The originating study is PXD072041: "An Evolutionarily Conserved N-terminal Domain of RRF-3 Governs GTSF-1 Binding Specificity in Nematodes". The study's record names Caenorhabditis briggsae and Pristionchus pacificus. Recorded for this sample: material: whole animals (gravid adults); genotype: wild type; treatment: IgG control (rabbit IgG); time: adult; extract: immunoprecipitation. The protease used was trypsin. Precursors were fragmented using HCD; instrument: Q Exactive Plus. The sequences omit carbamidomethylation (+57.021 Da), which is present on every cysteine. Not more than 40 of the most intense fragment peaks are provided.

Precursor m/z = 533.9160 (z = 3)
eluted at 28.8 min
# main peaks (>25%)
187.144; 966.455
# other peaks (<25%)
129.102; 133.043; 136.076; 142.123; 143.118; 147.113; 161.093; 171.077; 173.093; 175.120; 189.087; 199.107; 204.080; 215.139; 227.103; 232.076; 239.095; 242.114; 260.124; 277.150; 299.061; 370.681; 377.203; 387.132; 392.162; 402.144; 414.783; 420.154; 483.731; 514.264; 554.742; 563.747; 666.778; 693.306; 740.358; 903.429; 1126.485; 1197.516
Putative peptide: TISTACPEPEHTEK - almost certain
PTMs: only the fixed ones
Precursor error: +1.0 ppm
Backbone bonds with an ion: 8 of 13
Source protein: FERM domain containing protein (WBGene00099205, A0A2A6BVE8)
Location: 724-737
Taxon: Pristionchus pacificus
Residues the ladder does not order: T1-I2, S3-T4, P7-E8, P9-E10, T12-E13
Marked peaks: y1-H2O (129.102), C(cam) immonium (133.043), y1 (147.113), ST-CO internal (161.093), ST-H2O internal (171.077), TA internal (173.093), a2 (187.144), ST internal (189.087), PE-CO internal (199.107), AC-CO internal (204.080), b2 (215.139), PE internal (227.103), AC internal (232.076), STA-H2O internal (242.114), STA internal (260.124), y6(2+) (370.681), y3 (377.203), CPE internal (387.132), STAC internal (420.154), y8(2+) (483.731), y4 (514.264), y9-H2O(2+) (554.742), y9(2+) (563.747), y12(2+) (693.306), y6 (740.358), y8 (966.455), y9 (1126.485), y10 (1197.516)